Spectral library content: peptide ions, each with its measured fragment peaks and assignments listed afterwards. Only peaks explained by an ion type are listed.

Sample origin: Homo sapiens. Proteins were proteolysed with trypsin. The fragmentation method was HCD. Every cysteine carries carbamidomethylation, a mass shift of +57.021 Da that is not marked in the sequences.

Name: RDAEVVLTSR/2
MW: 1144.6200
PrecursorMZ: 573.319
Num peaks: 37
112.087 8 R-NH3 immonium
157.109 29 y1-H2O
158.093 37 y1-NH3
175.120 100 y1
189.088 5 int. TS
245.125 33 y2-NH3
255.110 26 b2-NH3
262.154 6 y2
272.137 44 b2
326.145 5 b3-NH3
343.173 7 b3
346.174 26 y3-NH3
363.202 7 y3
455.191 21 b4-NH3
459.262 6 y4-NH3
472.215 53 b4
476.285 8 y4
543.293 7 a5
554.260 10 b5-NH3
564.806 34 p-NH3^2
571.288 38 b5
575.356 20 y5
642.359 20 a6
653.326 21 b6-NH3
670.352 65 b6
674.426 57 y6
755.449 21 a7
766.415 9 b7-NH3
783.437 40 b7
803.468 7 y7
856.499 8 y8-H2O
866.475 10 b8-H2O
874.509 48 y8
884.492 9 b8
954.499 8 b9-NH3
971.514 12 b9
989.530 46 y9
Est. probability: 99%